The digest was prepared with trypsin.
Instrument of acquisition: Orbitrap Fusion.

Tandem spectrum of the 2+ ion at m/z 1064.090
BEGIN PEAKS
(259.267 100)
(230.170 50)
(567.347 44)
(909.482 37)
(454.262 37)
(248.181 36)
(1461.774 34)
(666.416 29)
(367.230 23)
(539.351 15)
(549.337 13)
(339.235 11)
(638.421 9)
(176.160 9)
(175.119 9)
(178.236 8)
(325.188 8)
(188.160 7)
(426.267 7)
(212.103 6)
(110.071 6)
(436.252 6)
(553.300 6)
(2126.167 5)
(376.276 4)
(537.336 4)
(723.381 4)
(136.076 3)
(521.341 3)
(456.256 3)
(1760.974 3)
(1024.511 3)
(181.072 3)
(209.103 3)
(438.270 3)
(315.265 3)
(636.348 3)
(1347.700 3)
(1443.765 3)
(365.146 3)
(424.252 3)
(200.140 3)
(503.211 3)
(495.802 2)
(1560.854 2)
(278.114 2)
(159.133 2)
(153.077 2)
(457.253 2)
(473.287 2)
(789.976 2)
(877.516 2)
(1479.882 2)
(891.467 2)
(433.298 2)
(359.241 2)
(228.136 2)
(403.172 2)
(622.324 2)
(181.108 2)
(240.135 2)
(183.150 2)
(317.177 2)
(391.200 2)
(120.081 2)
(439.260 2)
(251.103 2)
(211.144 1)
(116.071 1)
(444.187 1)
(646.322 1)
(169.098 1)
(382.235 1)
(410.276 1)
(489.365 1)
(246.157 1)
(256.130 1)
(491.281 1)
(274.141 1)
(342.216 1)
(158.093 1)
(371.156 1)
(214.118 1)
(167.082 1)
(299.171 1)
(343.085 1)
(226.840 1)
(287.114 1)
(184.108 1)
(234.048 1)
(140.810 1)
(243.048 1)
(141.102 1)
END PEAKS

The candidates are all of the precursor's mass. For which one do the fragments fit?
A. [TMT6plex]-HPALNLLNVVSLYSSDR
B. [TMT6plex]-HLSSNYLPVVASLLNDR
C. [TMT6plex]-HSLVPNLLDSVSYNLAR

Select C ([TMT6plex]-HSLVPNLLDSVSYNLAR).

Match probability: 99%
Identified fragments: 175.12 -> y1+, 246.16 -> y2+, 359.24 -> y3+, 473.29 -> y4+, 636.35 -> y5+, 723.38 -> y6+, 909.48 -> y8+, 1024.51 -> y9+, 1461.77 -> y13+, 1560.85 -> y14+, 1760.97 -> y16+, 367.23 -> b1+, 454.26 -> b2+, 567.35 -> b3+, 666.42 -> b4+, 877.52 -> b6+, 158.09 -> y1-NH3+, 342.22 -> y3-NH3+, 456.26 -> y4-NH3+, 891.47 -> y8-H2O+, 1347.70 -> y12-NH3+, 1443.77 -> y13-H2O+, 436.25 -> b2-H2O+, 549.34 -> b3-H2O+, 339.24 -> a1+, 426.27 -> a2+, 539.35 -> a3+, 638.42 -> a4+, 184.11 -> PN-CO internal, 200.14 -> NL-CO internal, 212.10 -> PN internal, 228.14 -> NL internal, 251.10 -> SY internal, 256.13 -> SVS-H2O internal, 274.14 -> SVS internal, 278.11 -> YN internal, 299.17 -> NLA internal, 325.19 -> PNL internal, 365.15 -> SYN internal, 391.20 -> YNL internal, 438.27 -> PNLL internal, 553.30 -> PNLLD internal, 110.07 -> imm(H), 136.08 -> imm(Y), 230.17 -> cleaved tag